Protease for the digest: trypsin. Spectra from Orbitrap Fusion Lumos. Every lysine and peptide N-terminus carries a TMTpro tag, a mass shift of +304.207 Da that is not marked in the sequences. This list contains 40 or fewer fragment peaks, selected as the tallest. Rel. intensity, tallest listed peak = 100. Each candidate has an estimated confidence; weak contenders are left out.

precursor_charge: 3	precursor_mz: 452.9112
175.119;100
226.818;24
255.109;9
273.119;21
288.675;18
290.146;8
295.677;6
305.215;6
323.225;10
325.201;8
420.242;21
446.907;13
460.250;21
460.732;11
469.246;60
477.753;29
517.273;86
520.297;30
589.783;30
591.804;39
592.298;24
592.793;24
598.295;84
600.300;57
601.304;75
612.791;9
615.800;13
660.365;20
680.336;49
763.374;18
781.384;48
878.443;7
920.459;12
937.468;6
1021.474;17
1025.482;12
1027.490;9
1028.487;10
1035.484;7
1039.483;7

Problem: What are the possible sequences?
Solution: DRTYGGLDR (99%)

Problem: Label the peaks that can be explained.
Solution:
175.119,y1
273.119,y2-NH3
288.675,b2²⁺
290.146,y2
305.215,whole tag
420.242,b1
446.907,prec-H2O³⁺
460.250,y4
460.732,y8-NH3²⁺
469.246,y8²⁺
477.753,b6²⁺
517.273,y5
591.804,b8²⁺
660.365,b3-NH3
680.336,y6
763.374,y7-H2O
781.384,y7
920.459,y8-NH3

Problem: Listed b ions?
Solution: b1, b2, b6 and b8.

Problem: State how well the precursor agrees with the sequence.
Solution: The calculated m/z comes out at 452.9112, for an error of 0.0 ppm.

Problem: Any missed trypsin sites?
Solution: 1 in total, after R2.

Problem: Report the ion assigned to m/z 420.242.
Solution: It is b1 at m/z 420.242: the first residue (D), charge 1+.